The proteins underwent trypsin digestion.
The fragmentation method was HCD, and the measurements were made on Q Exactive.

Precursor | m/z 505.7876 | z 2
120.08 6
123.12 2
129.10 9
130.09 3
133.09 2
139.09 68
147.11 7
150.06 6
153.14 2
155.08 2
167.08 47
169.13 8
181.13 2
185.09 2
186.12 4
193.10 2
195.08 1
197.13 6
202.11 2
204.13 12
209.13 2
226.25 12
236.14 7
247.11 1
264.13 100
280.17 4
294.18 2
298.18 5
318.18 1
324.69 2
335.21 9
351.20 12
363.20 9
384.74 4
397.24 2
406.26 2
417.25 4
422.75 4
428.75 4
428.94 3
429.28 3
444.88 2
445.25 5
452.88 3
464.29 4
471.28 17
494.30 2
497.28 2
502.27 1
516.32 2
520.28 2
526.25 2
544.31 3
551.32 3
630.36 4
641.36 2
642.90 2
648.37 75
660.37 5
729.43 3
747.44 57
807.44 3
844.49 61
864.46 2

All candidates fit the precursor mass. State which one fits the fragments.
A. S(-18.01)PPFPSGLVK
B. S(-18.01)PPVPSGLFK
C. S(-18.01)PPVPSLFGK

Option C: S(-18.01)PPVPSLFGK. For the b and y ions, the match counts are 8 for A, 14 for B and 17 for C.

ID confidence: probable, 90%
Interpreted peaks: 120.08 -> immonium F | 129.10 -> y1-H2O | 130.09 -> y1-NH3 | 139.09 -> a2 | 147.11 -> y1 | 167.08 -> b2 | 169.13 -> internal PV-CO | 185.09 -> internal PS | 186.12 -> y2-H2O | 197.13 -> internal PV | 204.13 -> y2 | 236.14 -> a3 | 264.13 -> b3 | 280.17 -> internal PSL-H2O | 294.18 -> internal PPV | 298.18 -> internal PSL | 318.18 -> internal LFG | 324.69 -> y6++ | 335.21 -> a4 | 351.20 -> y3 | 363.20 -> b4 | 397.24 -> internal VPSL | 422.75 -> y8++ | 445.25 -> internal PSLF | 464.29 -> y4 | 471.28 -> y9++ | 494.30 -> internal PVPSL | 497.28 -> parent-NH3++ | 502.27 -> internal PSLFG | 551.32 -> y5 | 630.36 -> y6-H2O | 641.36 -> internal PVPSLF | 648.37 -> y6 | 660.37 -> b7 | 729.43 -> y7-H2O | 747.44 -> y7 | 807.44 -> b8 | 844.49 -> y8 | 864.46 -> b9